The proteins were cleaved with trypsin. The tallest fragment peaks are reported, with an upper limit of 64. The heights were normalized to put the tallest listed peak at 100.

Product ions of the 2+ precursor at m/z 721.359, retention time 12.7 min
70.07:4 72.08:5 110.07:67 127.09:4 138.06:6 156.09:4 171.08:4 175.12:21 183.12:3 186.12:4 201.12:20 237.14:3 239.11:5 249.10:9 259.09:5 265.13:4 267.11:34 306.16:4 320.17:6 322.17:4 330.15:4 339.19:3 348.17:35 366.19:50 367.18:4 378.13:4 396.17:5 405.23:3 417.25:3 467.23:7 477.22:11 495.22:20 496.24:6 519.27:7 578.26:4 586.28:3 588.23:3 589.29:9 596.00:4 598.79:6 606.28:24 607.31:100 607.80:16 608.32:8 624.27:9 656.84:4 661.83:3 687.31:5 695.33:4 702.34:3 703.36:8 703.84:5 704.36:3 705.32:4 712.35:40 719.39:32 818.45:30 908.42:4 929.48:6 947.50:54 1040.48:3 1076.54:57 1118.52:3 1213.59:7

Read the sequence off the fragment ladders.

Given a precursor m/z of 721.359 and a charge of 2+, the neutral mass equals 1440.703 Da.

y fragments, read from the C-terminus, starting with one water and one proton (19.018):
y1 175.12: +156.10 = R
y2 306.16: +131.04 = M
y3 405.23: +99.07 = V
y4 519.27: +114.04 = N
y6 719.39: +200.12 = a gap that may be L/I + S, or T + V (this step gives no order)
y7 818.45: +99.06 = V
y8 947.50: +129.05 = E
y9 1076.54: +129.04 = E
y10 1213.59: +137.05 = H
From the last y ion to the intact peptide (MH+): 228.12 = a gap that may be D + L/I, or E + V (this step gives no order)

b ladder as read from the N-terminus, with a proton (1.007) as the base:
b? 366.19: +365.18 = an unassigned stretch
b? 495.22: +129.03 = E
b? 624.27: +129.05 = E

Result: <228.12>HEEV<200.12>NVMR, incomplete where a mass is shown.

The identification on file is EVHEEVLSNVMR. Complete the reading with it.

228.12: EV, 228.111 by calculation
200.12: LS, 200.116 by calculation
Calculated mass 1440.703 Da; observed 1440.703 Da.

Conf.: very strong, 99%
Assigned peaks: {"110.07": "immonium H", "175.12": "y1", "201.12": "a2", "237.14": "VH internal", "259.09": "EE internal", "306.16": "y2", "348.17": "b3-18", "366.19": "b3", "367.18": "b3 isotope", "405.23": "y3", "467.23": "a4", "495.22": "b4", "519.27": "y4", "598.79": "y10-17(2+)", "607.31": "y10(2+)", "624.27": "b5", "656.84": "y11(2+)", "705.32": "b6-18", "712.35": "p-18(2+)", "719.39": "y6", "818.45": "y7", "929.48": "y8-18", "947.50": "y8", "1076.54": "y9", "1213.59": "y10"}